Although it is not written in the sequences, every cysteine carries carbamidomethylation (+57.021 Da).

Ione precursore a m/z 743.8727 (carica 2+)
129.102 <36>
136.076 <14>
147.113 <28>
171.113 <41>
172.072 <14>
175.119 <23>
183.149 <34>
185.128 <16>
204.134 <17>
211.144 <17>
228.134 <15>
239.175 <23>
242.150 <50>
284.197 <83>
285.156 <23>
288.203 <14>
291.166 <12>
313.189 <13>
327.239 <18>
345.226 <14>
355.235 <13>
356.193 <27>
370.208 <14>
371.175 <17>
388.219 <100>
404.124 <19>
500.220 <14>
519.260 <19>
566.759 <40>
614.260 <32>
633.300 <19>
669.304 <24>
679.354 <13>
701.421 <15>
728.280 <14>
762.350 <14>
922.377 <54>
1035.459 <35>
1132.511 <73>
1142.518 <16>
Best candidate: IGLAPLCENMPSGK, probability 0.99
Elemental formula: C63H107N17O20S2
Calculated monoisotopic mass: 1485.7320 Da
Error: -0.8 ppm
Protein: Cytosol aminopeptidase (LAP3, P28838)
Residues: 329-342
Taxon: Homo sapiens
Explained peaks: 388.219 is y4 | 284.197 is b3 | 1132.511 is y10 | 922.377 is y8 | 242.150 is internal GLA | 171.113 is b2 | 566.759 is y10++ | 129.102 is y1-H2O | 1035.459 is y9 | 183.149 is internal PL-CO | 614.260 is internal PLCEN | 147.113 is y1 | 404.124 is internal CEN | 519.260 is y5 | 633.300 is y6 | 327.239 is a4 | 204.134 is y2 | 211.144 is internal PL | 371.175 is internal PLC | 185.128 is internal LA | 370.208 is y4-H2O | 500.220 is internal PLCE | 762.350 is y7 | 355.235 is b4 | 291.166 is y3

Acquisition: Taxonomy: Homo sapiens. Experimental condition: clinical group: histologically normal; time: adult; material: monocytes; extract: basic reversed-phase peptide fractionation; method: basic reversed-phase fractionation, LTQ Orbitrap Elite; fraction: 23. Fragmentation method: HCD.